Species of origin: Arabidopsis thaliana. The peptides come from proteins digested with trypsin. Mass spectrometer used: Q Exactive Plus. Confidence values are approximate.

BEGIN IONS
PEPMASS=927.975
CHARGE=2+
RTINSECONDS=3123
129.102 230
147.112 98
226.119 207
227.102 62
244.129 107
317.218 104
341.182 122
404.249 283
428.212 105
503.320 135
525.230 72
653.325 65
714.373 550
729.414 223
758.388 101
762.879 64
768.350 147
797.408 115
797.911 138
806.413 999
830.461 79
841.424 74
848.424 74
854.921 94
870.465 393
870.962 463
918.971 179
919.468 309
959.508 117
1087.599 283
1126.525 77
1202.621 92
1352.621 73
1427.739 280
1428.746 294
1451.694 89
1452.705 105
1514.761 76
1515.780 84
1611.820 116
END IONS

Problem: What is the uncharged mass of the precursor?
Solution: That works out to 1853.935 Da: (m/z − 1.00728) × 2.

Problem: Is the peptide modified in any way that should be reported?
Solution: Negative.

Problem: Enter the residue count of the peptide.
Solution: 17 residues.

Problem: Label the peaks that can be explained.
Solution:
y15 2+: 806.413
y13 2+: 714.373
y16 2+ isotope: 870.962
y16 2+: 870.465
prec-NH3 2+: 919.468
y13 isotope: 1428.746
y4: 404.249
y10: 1087.599
y13: 1427.739
y1-H2O: 129.102
y7: 729.414
b2-H2O: 226.119
prec-H2O 2+: 918.971
b7: 768.350
y15-H2O 2+ isotope: 797.911
y5: 503.320
b3: 341.182
y9: 959.508
y15: 1611.820
y15-H2O 2+: 797.408
b2: 244.129
b13 isotope: 1452.705
b4: 428.212
y3: 317.218
y1: 147.112
b16 2+: 854.921
y11: 1202.621
b13: 1451.694
y8: 830.461
b10: 1126.525
y14: 1514.761
b12: 1352.621
int PSPQD: 525.230
b6: 653.325
b2-NH3: 227.102

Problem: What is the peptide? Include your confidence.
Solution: DKPSPQDKETPEVSGLK
Estimated confidence: confident

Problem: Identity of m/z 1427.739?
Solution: That peak, m/z 1427.739, is y13: the last 13 residues (PQDKETPEVSGLK), charge 1+.

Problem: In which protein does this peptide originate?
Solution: Dynamin-2A (DRP2A, Q9SE83), residues 550 to 566; number of other genes with the same peptide: 3.

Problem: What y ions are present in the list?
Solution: y1, y3, y4, y5, y7, y8, y9, y10, y11, y13, y14, y15 and y16.

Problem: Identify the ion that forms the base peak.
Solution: The signal at m/z 806.413 corresponds to y15 2+, namely the last 15 residues (PSPQDKETPEVSGLK), charge 2+.